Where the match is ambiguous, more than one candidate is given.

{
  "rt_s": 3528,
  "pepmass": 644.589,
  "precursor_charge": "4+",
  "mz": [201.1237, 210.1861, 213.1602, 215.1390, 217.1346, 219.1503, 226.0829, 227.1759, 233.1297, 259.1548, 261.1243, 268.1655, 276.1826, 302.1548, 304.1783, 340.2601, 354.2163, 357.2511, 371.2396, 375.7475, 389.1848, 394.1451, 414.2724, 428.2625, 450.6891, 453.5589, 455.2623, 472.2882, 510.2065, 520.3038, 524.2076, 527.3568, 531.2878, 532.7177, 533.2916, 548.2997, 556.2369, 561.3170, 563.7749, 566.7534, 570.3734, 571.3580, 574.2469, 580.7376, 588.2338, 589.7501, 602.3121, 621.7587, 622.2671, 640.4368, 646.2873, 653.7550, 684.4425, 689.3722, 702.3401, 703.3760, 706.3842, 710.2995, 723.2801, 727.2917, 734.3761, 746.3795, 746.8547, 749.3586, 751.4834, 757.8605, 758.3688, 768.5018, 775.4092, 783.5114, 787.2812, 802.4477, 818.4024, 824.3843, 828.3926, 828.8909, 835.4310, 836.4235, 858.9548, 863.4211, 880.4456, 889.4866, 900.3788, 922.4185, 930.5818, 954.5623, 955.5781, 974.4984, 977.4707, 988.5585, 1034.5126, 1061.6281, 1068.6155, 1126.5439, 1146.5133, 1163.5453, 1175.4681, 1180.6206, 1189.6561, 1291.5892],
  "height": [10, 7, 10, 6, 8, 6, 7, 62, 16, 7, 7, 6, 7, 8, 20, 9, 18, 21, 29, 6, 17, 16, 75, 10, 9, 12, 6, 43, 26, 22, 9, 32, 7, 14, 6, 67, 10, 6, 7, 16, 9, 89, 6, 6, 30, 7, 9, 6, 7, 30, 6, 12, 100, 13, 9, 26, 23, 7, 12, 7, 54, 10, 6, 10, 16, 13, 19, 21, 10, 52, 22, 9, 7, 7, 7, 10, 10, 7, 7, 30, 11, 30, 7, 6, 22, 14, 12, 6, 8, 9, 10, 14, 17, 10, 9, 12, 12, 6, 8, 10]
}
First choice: LLLPM(+15.99)GSHGGM(+15.99)PYQMFVIVTPVR - firm
Chemical formula: C117H187N29O30S3; Share of listed intensity explained: 31%; Bond coverage: 10 of 22; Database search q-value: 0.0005
Peak identities:
y3: 371.2396
y4: 472.2882
y5: 571.3580
y6: 684.4425
y7: 783.5114
y8: 930.5818
y9: 1061.6281
b2: 227.1759
b3: 340.2601
b11: 1126.5439
b11^2: 563.7749
b14^2: 757.8605
y3-NH3: 354.2163
y4-NH3: 455.2623
b14-NH3^2: 749.3586
int. PYQ: 389.1848
b14^2 iso1: 758.3688

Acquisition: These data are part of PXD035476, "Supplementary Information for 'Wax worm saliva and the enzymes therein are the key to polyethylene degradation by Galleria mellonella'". The sample was prepared from Galleria mellonella. Experimental condition: material: saliva; time: larva; medium: beeswax. enzyme=trypsin. MS used: Q Exactive HF.